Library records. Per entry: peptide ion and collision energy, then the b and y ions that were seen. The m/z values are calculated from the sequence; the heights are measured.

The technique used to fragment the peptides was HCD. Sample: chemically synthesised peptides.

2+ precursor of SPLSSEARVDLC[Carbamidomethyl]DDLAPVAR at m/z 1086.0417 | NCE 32
175.119 260 y1
185.092 60 b2
298.176 40 b3
385.208 40 b4
442.277 230 y4
513.314 70 y5
626.398 999 y6
741.425 679 y7
773.346 50 b14 2+
785.904 270 y14 2+
828.421 70 b8
893.941 40 y16 2+
937.457 70 y17 2+
993.999 80 y18 2+
1016.483 50 y9
1042.516 619 b10
1129.567 529 y10
1244.594 110 y11
1343.662 50 y12
1430.658 320 b13
1545.685 460 b14
1658.769 60 b15
1729.806 150 b16
1996.964 50 b19

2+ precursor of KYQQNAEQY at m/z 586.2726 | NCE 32
182.081 999 y1
292.166 185 b2
310.140 304 y2
331.666 217 b5 2+
367.185 261 b6 2+
420.224 315 b3
431.706 43 b7 2+
548.283 217 b4
662.326 402 b5
733.363 706 b6
862.405 890 b7
990.464 261 b8

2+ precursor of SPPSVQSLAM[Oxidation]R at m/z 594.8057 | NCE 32
175.119 80 y1
185.092 509 b2
282.145 70 b3
322.154 20 y2
369.177 50 b4
393.191 50 y3
468.245 40 b5
502.763 200 y9 2+
506.276 30 y4
551.290 609 y10 2+
593.308 150 y5
721.366 220 y6
820.435 80 y7
907.467 180 y8
1004.519 999 y9

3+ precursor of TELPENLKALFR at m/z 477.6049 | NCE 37
175.119 360 y1
231.098 999 b2
317.705 40 y5 2+
322.187 150 y2
374.247 40 y6 2+
431.269 210 y7 2+
435.271 250 y3
495.790 180 y8 2+
506.309 809 y4
544.317 989 y9 2+
600.859 90 y10 2+
634.404 799 y5
665.380 20 y11 2+
747.488 290 y6
861.531 609 y7
990.573 450 y8
1087.626 190 y9

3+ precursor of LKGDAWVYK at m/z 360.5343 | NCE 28
147.113 799 y1
205.126 40 y3 2+
207.621 50 b4 2+
242.186 90 b2
243.140 20 b5 2+
298.166 20 y4 2+
299.208 10 b3
310.176 999 y2
336.179 30 b6 2+
409.245 689 y3
414.235 140 b4
483.756 30 y8 2+
485.272 170 b5
595.324 100 y4
666.361 30 y5
671.351 150 b6
838.409 30 y7

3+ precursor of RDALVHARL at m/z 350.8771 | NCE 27
248.653 589 y4 2+
272.135 120 b2
288.203 40 y2
298.187 60 y5 2+
343.172 519 b3
346.696 40 b6 2+
359.240 619 y3
390.248 10 y7 2+
447.761 10 y8 2+
456.257 999 b4
496.299 969 y4
555.325 430 b5
595.367 180 y5
894.516 10 y8

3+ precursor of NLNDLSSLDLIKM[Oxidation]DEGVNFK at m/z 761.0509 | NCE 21
228.134 428 b2
342.177 39 b3
408.224 13 y3
457.204 78 b4
542.261 39 y9 2+
564.314 13 y5
570.288 52 b5
655.345 13 y11 2+
693.357 13 y6
712.858 39 y12 2+
769.400 26 y13 2+
812.916 91 y14 2+
856.432 311 y15 2+
857.436 182 b8
912.974 143 y16 2+
955.419 13 y8
970.488 246 y17 2+
1027.509 999 y18 2+
1084.051 13 y19 2+

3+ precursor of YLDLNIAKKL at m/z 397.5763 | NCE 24
132.102 30 y1
260.197 70 y2
277.155 100 b2
286.710 10 y5 2+
343.732 40 y6 2+
388.292 40 y3
392.182 40 b3
400.274 160 y7 2+
457.787 999 y8 2+
459.329 140 y4
514.329 739 y9 2+
572.413 70 y5
619.309 20 b5
686.456 130 y6
799.540 30 y7
914.567 40 y8

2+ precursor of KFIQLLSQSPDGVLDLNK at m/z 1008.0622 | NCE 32
147.113 220 y1
261.156 909 y2
276.171 240 b2
374.240 509 y3
489.267 599 y4
517.313 200 b4
602.351 699 y5
630.397 579 b5
701.419 60 y6
743.481 629 b6
758.441 819 y7
830.513 280 b7
873.468 90 y8
958.572 260 b8
970.520 959 y9
1045.604 440 b9
1057.552 749 y10
1257.684 110 b11
1272.643 999 y12
1314.705 100 b12
1385.727 609 y13
1413.774 110 b13
1498.811 230 y14
1626.870 90 y15
1641.885 80 b15

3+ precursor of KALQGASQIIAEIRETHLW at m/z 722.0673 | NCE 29
200.139 120 b2
205.097 819 y1
313.223 130 b3
318.181 529 y2
328.690 20 b7 2+
392.719 60 b8 2+
441.282 50 b4
449.261 80 b9 2+
455.240 100 y3
477.761 110 y7 2+
498.303 20 b5
505.803 50 b10 2+
542.283 10 y8 2+
556.288 70 y4
569.341 70 b6
577.801 60 y9 2+
634.343 70 y10 2+
685.330 30 y5
690.885 30 y11 2+
740.436 50 b14 2+
754.915 20 y12 2+
784.431 270 b8
798.431 70 y13 2+
804.957 140 b15 2+
833.949 90 y14 2+
855.481 659 b16 2+
862.460 220 y15 2+
897.515 240 b9
924.010 999 b17 2+
926.489 140 y16 2+
954.516 70 y7
980.552 140 b18 2+
983.031 130 y17 2+
1010.599 40 b10
1018.550 150 y18 2+
1083.558 90 y8
1154.595 200 y9
1210.679 50 b12
1267.679 90 y10
1380.763 20 y11

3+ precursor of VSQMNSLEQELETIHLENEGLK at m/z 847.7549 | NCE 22
315.166 200 b3
446.207 200 b4
560.250 100 b5
577.314 100 y10 2+
641.836 100 y11 2+
826.928 200 y14 2+
891.449 500 y15 2+
947.991 400 y16 2+
991.507 599 y17 2+
1048.529 999 y18 2+
1114.049 999 y19 2+
1178.078 300 y20 2+
1221.594 200 y21 2+